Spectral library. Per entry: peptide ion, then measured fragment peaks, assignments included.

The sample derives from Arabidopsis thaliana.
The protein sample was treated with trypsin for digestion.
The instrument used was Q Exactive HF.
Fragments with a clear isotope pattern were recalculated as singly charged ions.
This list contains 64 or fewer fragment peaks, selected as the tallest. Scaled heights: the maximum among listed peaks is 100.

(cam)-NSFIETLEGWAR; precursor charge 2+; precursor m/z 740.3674
• 120.081(61%) [imm. F]
• 127.050(19%)
• 129.103(7%)
• 133.086(19%)
• 136.076(15%)
• 143.118(5%)
• 144.077(10%) [a(1)]
• 147.113(5%)
• 171.113(7%)
• 172.072(9%) [b(1)]
• 173.129(5%)
• 175.119(19%) [y(1)]
• 177.112(6%)
• 196.072(6%)
• 214.082(37%)
• 215.140(5%) [internal-TL]
• 224.067(12%)
• 231.109(18%) [a(2)]
• 233.164(8%)
• 241.093(51%) [b(2)-18]
• 242.077(7%) [b(2)-17]
• 242.150(10%)
• 244.165(6%)
• 246.156(9%) [y(2)]
• 259.104(46%) [b(2)]
• 277.118(8%)
• 300.154(8%) [internal-LEG]
• 343.141(5%)
• 354.166(9%)
• 360.166(5%)
• 361.150(11%)
• 371.134(30%)
• 388.160(19%) [b(3)-18]
• 389.145(15%) [b(3)-17]
• 406.171(23%) [b(3)]
• 432.234(5%) [y(3)]
• 489.256(31%) [y(4)]
• 502.237(7%)
• 519.256(8%) [b(4)]
• 533.284(37%)
• 548.285(9%)
• 549.287(23%)
• 618.298(21%) [y(5)]
• 646.359(6%)
• 685.432(6%)
• 718.385(5%)
• 720.389(7%)
• 731.388(17%) [y(6)]
• 759.440(5%)
• 813.490(7%)
• 832.430(52%) [y(7)]
• 848.444(5%)
• 874.476(5%)
• 901.536(6%)
• 943.465(10%) [y(8)-18]
• 961.473(100%) [y(8)]
• 989.499(9%)
• 1017.581(14%)
• 1074.558(82%) [y(9)]
• 1125.548(12%)
• 1136.570(20%)
• 1221.624(68%) [y(10)]
• 1308.646(6%) [y(11)]
• 1478.711(33%)
P(correct): 0.85